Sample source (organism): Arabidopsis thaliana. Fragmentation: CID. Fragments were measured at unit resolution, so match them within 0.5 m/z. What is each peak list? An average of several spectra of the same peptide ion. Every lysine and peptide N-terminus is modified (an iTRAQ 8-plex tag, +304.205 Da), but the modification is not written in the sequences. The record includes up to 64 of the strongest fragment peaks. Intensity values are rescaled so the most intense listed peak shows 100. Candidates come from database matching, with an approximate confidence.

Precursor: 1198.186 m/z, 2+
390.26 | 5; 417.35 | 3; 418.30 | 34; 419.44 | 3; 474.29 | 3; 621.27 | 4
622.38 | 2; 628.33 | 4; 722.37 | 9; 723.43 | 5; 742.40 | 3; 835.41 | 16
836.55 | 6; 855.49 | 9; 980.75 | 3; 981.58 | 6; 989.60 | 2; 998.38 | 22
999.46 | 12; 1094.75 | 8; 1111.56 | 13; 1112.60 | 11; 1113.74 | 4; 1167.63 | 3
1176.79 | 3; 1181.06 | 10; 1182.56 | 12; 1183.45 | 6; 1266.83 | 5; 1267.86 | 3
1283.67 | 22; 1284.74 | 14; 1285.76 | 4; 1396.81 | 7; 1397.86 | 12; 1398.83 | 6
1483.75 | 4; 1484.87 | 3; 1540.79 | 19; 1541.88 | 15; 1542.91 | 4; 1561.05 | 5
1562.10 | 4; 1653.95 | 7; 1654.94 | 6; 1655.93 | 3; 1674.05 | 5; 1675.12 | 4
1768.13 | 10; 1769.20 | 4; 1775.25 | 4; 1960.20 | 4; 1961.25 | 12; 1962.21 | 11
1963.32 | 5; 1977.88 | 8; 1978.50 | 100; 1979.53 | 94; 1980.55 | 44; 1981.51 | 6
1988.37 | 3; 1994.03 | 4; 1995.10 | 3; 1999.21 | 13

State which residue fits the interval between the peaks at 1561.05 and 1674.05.
The match is leucine or isoleucine (L/I): gap 113.00, residue mass 113.08.

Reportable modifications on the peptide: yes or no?
No, none.

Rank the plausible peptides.
LPLNLGSITALYLTFANNR - firm

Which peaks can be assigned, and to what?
{"390.26": "a1", "418.30": "b1", "419.44": "b1 13C", "474.29": "y4", "621.27": "y5", "628.33": "b3", "722.37": "y6", "723.43": "y6 13C", "742.40": "b4", "835.41": "y7", "836.55": "y7 13C", "855.49": "b5", "981.58": "b7-H2O", "989.60": "y18++", "998.38": "y8", "999.46": "y8 13C", "1094.75": "b8-H2O", "1111.56": "y9", "1182.56": "y10", "1183.45": "y10 13C", "1266.83": "b10-H2O", "1283.67": "y11", "1396.81": "y12", "1397.86": "b11", "1398.83": "b11 13C", "1483.75": "y13", "1484.87": "y13 13C", "1540.79": "y14", "1541.88": "y14 13C", "1561.05": "b12", "1562.10": "b12 13C", "1653.95": "y15", "1654.94": "y15 13C", "1674.05": "b13", "1675.12": "b13 13C", "1977.88": "y18"}